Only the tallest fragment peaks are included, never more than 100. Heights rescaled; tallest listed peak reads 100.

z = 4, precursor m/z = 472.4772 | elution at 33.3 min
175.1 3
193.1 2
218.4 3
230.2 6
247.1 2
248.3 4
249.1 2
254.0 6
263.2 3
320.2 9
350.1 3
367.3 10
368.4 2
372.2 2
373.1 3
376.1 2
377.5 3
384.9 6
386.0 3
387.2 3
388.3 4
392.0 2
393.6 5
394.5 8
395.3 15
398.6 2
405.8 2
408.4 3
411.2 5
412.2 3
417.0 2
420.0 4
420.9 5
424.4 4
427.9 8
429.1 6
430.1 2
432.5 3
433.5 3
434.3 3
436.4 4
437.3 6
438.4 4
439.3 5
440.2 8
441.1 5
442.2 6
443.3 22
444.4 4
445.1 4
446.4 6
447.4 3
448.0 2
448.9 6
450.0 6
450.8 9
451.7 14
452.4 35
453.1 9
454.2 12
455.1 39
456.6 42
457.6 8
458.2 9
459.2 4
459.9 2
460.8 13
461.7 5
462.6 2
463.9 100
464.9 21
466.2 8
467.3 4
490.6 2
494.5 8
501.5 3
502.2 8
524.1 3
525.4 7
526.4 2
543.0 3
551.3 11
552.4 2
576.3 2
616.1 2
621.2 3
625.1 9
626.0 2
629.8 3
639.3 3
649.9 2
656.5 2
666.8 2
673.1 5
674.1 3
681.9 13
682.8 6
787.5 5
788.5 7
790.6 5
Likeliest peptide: [TMT6plex]-HSANM[Oxidation]NFSNHNNVR
Probability: 99%
Mods: a TMT 6/10/11-plex tag on the N-terminus and oxidation on M5
Elemental formula: C74[13C]4H120N27[15N]O25S
Matched intensity: 19%
Bonds covered: 7 of 13
Observed mass: 1885.880 Da
Residues the ladder does not order: N4-M5, F7-H10, N11-V13
Fragment ions:
- 175.1: y1
- 502.2: y4
- 494.5: y8(2+)
- 551.3: y9(2+)
- 681.9: y11(2+)
- 455.1: y11(3+)
- 367.3: b1
- 454.2: b2
- 450.8: b6(2+)
- 320.2: b4(2+) or y5(2+)
- 625.1: y10(2+) or b9(2+)
- 368.4: b1 iso1

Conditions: Biological source: Homo sapiens. Reduction with DTT, chloroacetamide alkylation, trypsin digestion, C18 desalting, TMT10plex labeling, pooled, high-pH reversed-phase fractionation into 8 fractions; nano-LC C18 50 cm, Orbitrap Fusion, multinotch SPS-MS3 quantitation. The protease here was trypsin. Instrument: Orbitrap Fusion, CID. Fragment masses are of low resolution, good to about 0.5 m/z.